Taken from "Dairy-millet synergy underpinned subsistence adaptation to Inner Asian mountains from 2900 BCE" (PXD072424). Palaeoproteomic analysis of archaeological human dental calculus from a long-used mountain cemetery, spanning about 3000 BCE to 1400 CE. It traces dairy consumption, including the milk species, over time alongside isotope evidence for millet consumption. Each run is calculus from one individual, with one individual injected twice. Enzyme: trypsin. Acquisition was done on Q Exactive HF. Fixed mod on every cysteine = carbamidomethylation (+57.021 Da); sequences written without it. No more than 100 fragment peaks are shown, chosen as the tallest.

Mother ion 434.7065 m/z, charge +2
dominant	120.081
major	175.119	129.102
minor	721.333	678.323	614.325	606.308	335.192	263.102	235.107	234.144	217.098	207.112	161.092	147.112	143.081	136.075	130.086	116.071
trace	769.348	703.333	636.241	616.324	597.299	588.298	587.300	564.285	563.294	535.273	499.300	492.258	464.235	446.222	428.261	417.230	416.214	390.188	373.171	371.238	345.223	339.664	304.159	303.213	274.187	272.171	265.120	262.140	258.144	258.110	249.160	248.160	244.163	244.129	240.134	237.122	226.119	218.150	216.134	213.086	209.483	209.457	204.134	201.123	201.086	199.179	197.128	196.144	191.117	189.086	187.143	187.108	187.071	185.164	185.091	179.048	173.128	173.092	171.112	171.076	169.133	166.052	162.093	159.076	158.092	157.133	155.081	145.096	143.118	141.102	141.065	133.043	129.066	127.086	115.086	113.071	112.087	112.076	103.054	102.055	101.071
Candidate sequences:
1. FN[Deamidated]AAETSK [very strong]
Modifications: deamidation on N2
Molecular formula: C37H57N9O15
Calculated mass: 867.3974 Da
Error: +1.2 ppm
Cleavages seen: 7 of 7
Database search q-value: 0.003
Matched peaks: 120.081 -> F immonium; 129.102 -> y1-H2O; 147.112 -> y1; 606.308 -> y6; 721.333 -> y7; 235.107 -> a2; 130.086 -> y1-NH3; 263.102 -> b2; 335.192 -> y3; 234.144 -> y2; 535.273 -> y5; 102.055 -> E immonium; 464.235 -> y4; 446.222 -> y4-H2O; 588.298 -> y6-H2O; 216.134 -> y2-H2O; 373.171 -> AAET internal; 258.110 -> N[Deamidated]AA internal